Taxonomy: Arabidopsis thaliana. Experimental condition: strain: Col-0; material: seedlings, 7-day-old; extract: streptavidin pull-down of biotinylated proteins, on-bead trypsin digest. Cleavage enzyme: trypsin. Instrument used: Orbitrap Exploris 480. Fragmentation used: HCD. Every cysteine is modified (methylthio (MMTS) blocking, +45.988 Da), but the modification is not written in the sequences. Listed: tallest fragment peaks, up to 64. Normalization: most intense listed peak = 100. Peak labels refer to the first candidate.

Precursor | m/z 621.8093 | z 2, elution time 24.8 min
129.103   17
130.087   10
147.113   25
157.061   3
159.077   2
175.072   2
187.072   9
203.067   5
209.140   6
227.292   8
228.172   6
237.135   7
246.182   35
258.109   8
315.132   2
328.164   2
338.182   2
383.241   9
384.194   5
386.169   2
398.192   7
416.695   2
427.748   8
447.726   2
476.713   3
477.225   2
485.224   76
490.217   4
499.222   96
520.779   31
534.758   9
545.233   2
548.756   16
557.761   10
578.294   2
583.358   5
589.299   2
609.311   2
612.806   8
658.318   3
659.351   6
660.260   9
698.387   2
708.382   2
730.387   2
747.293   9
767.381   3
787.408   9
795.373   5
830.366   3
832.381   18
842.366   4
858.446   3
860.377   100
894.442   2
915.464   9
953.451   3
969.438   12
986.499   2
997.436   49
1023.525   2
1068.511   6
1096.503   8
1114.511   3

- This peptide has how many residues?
  The peptide has 11 residues.

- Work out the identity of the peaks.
  147.11 = y1, 246.18 = y2, 383.24 = y3, 583.36 = y5, 698.39 = y6, 427.75 = y7++, 520.78 = y9++, 578.29 = y10++, 203.07 = b2, 545.23 = b5, 660.26 = b6, 747.29 = b7, 860.38 = b8, 997.44 = b9, 499.22 = b9++, 1096.50 = b10, 548.76 = b10++, 129.10 = y1-H2O, 130.09 = y1-NH3, 228.17 = y2-H2O, 1023.53 = y9-NH3, 842.37 = b8-H2O, 490.22 = b9-H2O++, 175.07 = a2, 832.38 = a8, 969.44 = a9, 1068.51 = a10, 612.81 = parent-H2O++, 159.08 = int DA-CO, 187.07 = int DA, 209.14 = int HV-CO, 237.14 = int HV, 338.18 = int SLH

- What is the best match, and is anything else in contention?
  SDADRDSLHVK
Match probability: 99%

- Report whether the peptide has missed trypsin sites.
  The enzyme failed to cut after R5, giving a count of 1.